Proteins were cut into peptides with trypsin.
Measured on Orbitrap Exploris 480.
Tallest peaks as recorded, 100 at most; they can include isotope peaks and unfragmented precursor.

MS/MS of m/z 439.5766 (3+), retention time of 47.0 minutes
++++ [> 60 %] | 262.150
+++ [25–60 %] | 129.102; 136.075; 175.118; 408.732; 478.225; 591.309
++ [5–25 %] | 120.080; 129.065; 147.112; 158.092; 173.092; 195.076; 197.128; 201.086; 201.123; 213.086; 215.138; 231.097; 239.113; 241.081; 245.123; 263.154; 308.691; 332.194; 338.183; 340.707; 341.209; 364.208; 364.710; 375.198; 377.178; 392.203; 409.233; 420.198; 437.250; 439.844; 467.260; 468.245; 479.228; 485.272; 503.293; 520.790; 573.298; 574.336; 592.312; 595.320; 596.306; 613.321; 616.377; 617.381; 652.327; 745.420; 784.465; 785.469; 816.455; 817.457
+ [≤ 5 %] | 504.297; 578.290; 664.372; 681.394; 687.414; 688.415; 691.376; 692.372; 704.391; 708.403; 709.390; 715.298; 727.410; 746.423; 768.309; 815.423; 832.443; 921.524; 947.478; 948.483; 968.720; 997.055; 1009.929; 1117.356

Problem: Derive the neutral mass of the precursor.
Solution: The neutral mass is 1315.708 Da, from (m/z − 1.00728) × 3.

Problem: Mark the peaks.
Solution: 175.118 (y1+), 262.150 (y2+), 377.178 (y3+), 478.225 (y4+), 591.309 (y5+), 704.391 (y6+), 832.443 (y7+), 947.478 (y8+), 485.272 (b4+), 158.092 (y1-NH3+), 245.123 (y2-NH3+), 573.298 (y5-H2O+), 815.423 (y7-NH3+), 467.260 (b4-H2O+), 468.245 (b4-NH3+), 595.320 (b5-H2O+), 596.306 (b5-NH3+), 708.403 (b6-H2O+), 709.390 (b6-NH3+), 197.128 (int LT-H2O), 215.138 (int LT), 263.154 (y2+ M+1), 479.228 (y4+ M+1), 592.312 (y5+ M+1), 948.483 (y8+ M+1)

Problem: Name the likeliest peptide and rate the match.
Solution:
1. QIKDQILTDSR (prob. 99%)
Probably co-isolated: EEEIAELKAER [z=3] - 375.198 (y3+), 503.293 (y4+), 616.377 (y5+), 745.420 (y6+), 816.455 (y7+)